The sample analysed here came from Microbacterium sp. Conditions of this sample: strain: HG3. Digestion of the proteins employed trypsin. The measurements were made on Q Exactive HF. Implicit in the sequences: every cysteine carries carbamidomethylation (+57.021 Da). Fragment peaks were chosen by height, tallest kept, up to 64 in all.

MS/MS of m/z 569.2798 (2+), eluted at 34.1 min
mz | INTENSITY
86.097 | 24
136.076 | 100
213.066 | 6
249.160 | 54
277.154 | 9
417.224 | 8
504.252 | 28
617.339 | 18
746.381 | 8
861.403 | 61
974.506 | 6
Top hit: YLDELSGGQR [high]
Calculated mass: 1136.5462 Da | Explained intensity: 98% | Bonds covered: 6 of 9 | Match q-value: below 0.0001 | Observed mass: 1136.545 Da | Order taken from the database: G7-R10
Fragment ions: 417.224 y4 | 504.252 y5 | 617.339 y6 | 746.381 y7 | 861.403 y8 | 974.506 y9 | 277.154 b2 | 249.160 a2 | 86.097 immonium L/I | 136.076 immonium Y